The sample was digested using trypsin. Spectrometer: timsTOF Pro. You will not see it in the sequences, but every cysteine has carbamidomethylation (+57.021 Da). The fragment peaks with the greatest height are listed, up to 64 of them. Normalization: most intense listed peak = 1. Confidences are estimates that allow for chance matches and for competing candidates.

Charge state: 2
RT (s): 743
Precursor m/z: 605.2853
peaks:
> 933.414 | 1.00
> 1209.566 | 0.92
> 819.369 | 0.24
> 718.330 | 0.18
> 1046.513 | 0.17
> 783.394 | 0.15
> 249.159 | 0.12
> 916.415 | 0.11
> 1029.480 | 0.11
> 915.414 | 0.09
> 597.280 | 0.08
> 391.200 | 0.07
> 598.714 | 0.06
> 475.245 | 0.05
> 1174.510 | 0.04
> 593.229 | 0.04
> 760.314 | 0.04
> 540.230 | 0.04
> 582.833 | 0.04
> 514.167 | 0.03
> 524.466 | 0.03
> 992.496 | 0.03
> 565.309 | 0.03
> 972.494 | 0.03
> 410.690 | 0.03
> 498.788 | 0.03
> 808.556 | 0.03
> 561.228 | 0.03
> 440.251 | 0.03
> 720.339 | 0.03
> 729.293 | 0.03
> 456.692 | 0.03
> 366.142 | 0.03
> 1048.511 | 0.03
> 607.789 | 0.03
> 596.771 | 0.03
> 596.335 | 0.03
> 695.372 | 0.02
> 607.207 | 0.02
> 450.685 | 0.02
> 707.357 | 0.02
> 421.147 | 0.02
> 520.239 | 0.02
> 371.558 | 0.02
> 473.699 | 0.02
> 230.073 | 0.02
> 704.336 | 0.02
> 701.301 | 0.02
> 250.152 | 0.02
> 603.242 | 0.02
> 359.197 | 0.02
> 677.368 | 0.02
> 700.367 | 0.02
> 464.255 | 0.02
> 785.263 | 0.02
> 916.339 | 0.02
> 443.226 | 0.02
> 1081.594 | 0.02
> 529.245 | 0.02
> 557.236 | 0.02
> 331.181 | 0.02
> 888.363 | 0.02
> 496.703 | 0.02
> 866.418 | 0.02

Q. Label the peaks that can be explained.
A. y(3) +HYR (475.245), y(5) +NE (718.330), y(6) +T (819.369), y(7) +N (933.414), y(8) +I (1046.513), b(3) +YIN (391.200), y(5)-NH3 (701.301), y(7)-H2O (915.414), y(8)-NH3 (1029.480), a(2) (249.159), precursor-NH3^2+ (596.771), precursor (1209.566), internal-INTN (443.226)

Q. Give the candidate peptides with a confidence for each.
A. {"YINTNEHYR": "near certain"}

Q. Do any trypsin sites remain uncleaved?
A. None present.